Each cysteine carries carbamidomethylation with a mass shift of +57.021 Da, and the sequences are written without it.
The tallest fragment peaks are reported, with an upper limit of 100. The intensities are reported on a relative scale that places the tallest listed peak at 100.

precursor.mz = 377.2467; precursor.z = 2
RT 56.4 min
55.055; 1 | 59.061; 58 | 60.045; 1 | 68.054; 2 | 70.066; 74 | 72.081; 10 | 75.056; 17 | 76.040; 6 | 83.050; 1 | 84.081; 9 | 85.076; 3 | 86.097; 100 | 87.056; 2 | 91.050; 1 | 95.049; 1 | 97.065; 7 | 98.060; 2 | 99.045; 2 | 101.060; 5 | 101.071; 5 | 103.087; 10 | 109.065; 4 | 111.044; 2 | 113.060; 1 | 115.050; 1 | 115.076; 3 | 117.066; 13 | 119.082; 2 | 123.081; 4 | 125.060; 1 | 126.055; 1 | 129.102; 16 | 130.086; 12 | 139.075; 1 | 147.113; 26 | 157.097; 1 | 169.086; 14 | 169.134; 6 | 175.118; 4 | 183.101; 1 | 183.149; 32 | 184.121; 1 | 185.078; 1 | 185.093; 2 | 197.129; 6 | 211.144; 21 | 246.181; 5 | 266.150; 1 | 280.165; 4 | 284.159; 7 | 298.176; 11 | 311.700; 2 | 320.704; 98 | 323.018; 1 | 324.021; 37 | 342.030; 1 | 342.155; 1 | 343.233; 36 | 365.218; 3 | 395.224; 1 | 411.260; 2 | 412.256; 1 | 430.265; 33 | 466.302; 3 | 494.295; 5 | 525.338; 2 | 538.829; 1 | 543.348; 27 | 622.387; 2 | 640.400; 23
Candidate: LPLSPVK 99%
Modifications: none
Formula: C36H64N8O9
Explained intensity: 72%
Protein match: Plastid lipid-associated protein/fibrillin conserved domain-containing protein (CHLRE_03g189300v5, A8IRT4)
Taxon: Chlamydomonas reinhardtii
Measured neutral mass: 752.479 Da
Ions assigned: 147.113 y1 +K, 246.181 y2 +V, 343.233 y3 +P, 430.265 y4 +S, 543.348 y5 +L, 640.400 y6 +P, 320.704 y6^2, 211.144 b2 +LP, 411.260 b4 +LS, 129.102 y1-18, 130.086 y1-17, 412.256 y4-18, 525.338 y5-18, 622.387 y6-18, 311.700 y6-18^2, 183.149 a2, 157.097 int SP-28, 169.134 int PV-28, 185.093 int SP, 197.129 int PV, 266.150 int SPV-18, 280.165 int PLS-18, 284.159 int SPV, 298.176 int PLS, 494.295 int PLSPV, 60.045 imm. S, 70.066 imm. P, 72.081 imm. V, 84.081 imm. K-17, 86.097 imm. L/I

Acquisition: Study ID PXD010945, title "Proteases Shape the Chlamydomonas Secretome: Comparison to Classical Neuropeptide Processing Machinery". Sample from Chlamydomonas reinhardtii. Digest: trypsin. Source instrument: Orbitrap Fusion.